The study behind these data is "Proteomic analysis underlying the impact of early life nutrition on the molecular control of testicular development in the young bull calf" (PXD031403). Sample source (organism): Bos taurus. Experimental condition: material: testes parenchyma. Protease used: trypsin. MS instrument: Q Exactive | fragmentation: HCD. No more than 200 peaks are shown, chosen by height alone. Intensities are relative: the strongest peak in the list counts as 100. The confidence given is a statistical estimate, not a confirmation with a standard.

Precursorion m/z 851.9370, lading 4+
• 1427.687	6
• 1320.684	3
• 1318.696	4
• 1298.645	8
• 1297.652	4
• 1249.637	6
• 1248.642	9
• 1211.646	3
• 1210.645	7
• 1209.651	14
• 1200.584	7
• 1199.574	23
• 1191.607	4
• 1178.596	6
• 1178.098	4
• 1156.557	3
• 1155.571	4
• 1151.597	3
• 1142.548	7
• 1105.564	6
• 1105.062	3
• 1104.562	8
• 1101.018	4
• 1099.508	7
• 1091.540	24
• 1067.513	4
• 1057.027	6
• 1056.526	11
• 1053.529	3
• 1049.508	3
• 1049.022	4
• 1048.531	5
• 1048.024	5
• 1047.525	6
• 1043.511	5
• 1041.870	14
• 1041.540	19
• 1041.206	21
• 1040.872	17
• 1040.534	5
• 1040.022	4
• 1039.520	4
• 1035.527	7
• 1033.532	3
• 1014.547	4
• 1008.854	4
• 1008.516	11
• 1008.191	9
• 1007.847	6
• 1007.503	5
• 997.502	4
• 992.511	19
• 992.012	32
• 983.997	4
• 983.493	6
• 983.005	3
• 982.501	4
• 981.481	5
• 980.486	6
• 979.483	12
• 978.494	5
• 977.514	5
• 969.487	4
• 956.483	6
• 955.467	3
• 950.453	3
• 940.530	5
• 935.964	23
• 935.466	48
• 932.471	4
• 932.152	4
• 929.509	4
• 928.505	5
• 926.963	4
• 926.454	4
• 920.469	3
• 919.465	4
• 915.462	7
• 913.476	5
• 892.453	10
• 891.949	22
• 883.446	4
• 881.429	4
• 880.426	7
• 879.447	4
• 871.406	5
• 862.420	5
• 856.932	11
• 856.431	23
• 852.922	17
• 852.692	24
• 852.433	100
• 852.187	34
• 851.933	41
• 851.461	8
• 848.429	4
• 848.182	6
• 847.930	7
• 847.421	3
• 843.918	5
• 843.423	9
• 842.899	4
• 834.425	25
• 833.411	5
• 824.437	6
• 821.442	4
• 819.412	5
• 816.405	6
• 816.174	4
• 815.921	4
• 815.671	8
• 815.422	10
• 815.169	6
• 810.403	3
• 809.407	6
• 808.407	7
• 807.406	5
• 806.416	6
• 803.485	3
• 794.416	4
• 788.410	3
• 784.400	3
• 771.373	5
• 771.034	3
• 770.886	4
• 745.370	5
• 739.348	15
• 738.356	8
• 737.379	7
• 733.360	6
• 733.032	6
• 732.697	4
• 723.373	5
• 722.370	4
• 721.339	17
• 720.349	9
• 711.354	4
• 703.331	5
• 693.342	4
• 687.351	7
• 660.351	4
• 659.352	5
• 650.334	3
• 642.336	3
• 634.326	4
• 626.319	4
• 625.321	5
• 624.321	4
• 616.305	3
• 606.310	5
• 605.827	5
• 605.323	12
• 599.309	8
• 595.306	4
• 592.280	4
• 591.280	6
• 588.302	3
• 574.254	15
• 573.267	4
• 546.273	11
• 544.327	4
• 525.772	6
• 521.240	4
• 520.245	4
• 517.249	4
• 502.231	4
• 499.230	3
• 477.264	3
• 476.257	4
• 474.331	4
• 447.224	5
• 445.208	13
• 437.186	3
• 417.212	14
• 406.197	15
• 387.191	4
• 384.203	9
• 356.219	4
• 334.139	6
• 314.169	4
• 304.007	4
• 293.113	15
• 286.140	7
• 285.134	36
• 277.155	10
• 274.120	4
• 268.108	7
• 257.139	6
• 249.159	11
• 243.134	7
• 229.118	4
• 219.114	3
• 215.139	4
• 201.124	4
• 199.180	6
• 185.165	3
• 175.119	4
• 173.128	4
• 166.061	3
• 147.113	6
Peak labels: 147.11 is y1+, 257.14 is a2+, 285.13 is b2+, 286.14 is b2+ isotope, 384.20 is b3+, 474.33 is y4+, 499.23 is b4+, 525.77 is b9++, 599.31 is b10++, 605.32 is y11++, 605.83 is y11++ isotope, 711.35 is b12-NH3++, 732.70 is b18+++, 733.03 is b18+++ isotope, 733.36 is b18+++ 2nd isotope, 784.40 is b13++, 794.42 is y14++, 803.49 is y7+, 815.17 is y28++++, 815.42 is y28++++ isotope, 815.67 is y28++++ 2nd isotope, 815.92 is y28++++ 3rd isotope, 847.42 is parent-H2O++++, 851.93 is parent++++, 852.19 is parent++++ isotope, 852.43 is parent++++ 2nd isotope, 913.48 is b8+, 919.47 is y16++, 940.53 is y8+, 1039.52 is y18-NH3++, 1040.02 is y18-NH3++ isotope, 1040.87 is y27+++, 1041.21 is y27+++ isotope, 1041.54 is y27+++ 2nd isotope, 1041.87 is y27+++ 3rd isotope, 1104.56 is y19++, 1105.06 is y19++ isotope, 1105.56 is y19++ 2nd isotope, 1178.10 is y20++, 1178.60 is y20++ isotope, 1209.65 is y11+, 1210.65 is y11+ isotope, 1211.65 is y11+ 2nd isotope, 1320.68 is y12-NH3+
Candidate: FHVDISLTHFIQEYSHLQPGDHLTDITLK
Est. probability: 90%
Also possible: none in contention
Mods: none
Chemical formula: C156H234N40O46
Theoretical neutral mass: 3403.7201 Da
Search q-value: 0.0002
Probably mixed in: LC(cam)YVALDFEQEMATAASSSSLEK, charge 3, m/z 850.73; its peaks: 274.12 is b2+, 437.19 is b3+, 650.33 is y6+, 808.41 is y8+, 980.49 is y10+